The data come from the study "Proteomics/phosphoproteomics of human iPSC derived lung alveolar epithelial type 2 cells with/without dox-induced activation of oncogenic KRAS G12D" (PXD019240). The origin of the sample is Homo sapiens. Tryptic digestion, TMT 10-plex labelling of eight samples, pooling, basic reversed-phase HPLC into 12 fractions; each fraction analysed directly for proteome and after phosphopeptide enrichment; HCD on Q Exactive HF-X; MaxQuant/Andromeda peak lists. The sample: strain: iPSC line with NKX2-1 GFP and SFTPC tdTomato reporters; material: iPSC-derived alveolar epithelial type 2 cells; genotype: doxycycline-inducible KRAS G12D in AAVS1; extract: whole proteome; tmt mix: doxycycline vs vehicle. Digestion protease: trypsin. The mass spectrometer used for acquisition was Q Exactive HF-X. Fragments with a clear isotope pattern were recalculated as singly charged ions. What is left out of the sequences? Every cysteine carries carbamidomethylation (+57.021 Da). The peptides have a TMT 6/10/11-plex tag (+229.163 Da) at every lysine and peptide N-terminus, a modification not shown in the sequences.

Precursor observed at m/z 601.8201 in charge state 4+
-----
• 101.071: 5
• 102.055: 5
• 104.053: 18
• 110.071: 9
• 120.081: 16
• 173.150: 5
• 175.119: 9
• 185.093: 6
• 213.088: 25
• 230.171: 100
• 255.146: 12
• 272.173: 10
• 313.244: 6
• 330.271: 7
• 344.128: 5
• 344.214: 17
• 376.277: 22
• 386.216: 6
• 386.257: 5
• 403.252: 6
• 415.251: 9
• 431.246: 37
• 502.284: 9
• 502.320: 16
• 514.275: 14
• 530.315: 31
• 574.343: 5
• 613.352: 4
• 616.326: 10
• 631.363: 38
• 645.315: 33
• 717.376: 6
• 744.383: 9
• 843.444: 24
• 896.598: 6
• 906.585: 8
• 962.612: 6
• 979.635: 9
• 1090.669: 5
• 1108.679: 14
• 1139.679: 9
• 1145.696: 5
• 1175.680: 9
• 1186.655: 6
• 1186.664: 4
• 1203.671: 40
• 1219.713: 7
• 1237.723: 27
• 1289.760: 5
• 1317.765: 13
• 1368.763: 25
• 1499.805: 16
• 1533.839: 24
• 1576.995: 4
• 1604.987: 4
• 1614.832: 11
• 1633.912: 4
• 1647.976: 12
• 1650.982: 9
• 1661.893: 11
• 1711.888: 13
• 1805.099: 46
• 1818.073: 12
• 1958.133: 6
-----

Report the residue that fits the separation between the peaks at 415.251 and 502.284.
The distance between the peaks is 87.033, which fits the residue mass of serine (S), 87.032.

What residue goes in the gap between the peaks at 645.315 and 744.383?
Observed 99.068, residue mass 99.068, matched to valine (V).

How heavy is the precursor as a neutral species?
The expression (m/z − 1.00728) × 4 evaluates to 2403.251 Da.

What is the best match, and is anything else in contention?
1. NASNTEKLTDQVMQNPR 0.99

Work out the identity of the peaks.
175.119 y1, 272.173 y2, 386.216 y3, 514.275 y4, 645.315 y5, 744.383 y6, 344.214 b1, 415.251 b2, 502.284 b3, 616.326 b4, 717.376 b5, 1203.671 b7, 255.146 y2-NH3, 1186.655 b7-NH3, 1175.680 a7, 101.071 Q immonium, 102.055 E immonium, 104.053 M immonium, 230.171 tag ion

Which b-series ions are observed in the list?
b1, b2, b3, b4, b5 and b7.

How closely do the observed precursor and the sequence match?
With a calculated m/z of 601.8218, the error comes to -2.9 ppm.

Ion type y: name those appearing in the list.
y1, y2, y3, y4, y5 and y6.

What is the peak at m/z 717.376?
Peak m/z 717.376 -> b5: the first 5 residues (NASNT), charge 1+.